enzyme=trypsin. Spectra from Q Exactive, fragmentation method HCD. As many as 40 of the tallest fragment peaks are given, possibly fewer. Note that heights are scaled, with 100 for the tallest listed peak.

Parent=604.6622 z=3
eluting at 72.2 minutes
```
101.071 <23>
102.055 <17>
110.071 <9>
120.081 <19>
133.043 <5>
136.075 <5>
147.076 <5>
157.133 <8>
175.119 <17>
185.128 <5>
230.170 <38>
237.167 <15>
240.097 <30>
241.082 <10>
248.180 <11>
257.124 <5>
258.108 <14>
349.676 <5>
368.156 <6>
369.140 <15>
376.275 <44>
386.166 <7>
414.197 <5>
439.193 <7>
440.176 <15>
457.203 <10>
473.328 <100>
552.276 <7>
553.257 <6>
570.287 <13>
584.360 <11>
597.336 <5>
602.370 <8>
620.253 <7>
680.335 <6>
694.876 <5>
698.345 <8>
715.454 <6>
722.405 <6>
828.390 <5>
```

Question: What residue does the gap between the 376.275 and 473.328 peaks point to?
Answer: The observed gap, 97.053, agrees with the residue mass of proline (P), 97.053.

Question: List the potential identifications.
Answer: QQEALQEQAALEPK(+229.16)
Certainty: confident, 99%
Other candidates: n/a

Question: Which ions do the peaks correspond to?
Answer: y1 (376.275); y2 (473.328); y2(2+) (237.167); y3 (602.370); y4 (715.454); b2 (257.124); b3 (386.166); b4 (457.203); b5 (570.287); b6 (698.345); y3-18 (584.360); b2-17 (240.097); b3-18 (368.156); b3-17 (369.140); b4-18 (439.193); b4-17 (440.176); b5-18 (552.276); b5-17 (553.257); b6-18 (680.335); a1 (101.071); internal AL-28 (157.133); internal AL (185.128); internal QE (258.108); imm(E) (102.055); tag ion (230.170)

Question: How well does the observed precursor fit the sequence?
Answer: The calculated m/z is 604.6615, so the error is +1.1 ppm.

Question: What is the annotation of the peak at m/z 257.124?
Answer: It is b2 at m/z 257.124: the first 2 residues (QQ), charge 1+.

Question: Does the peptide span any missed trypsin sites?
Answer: No, none.

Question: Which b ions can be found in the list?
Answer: b2, b3, b4, b5 and b6.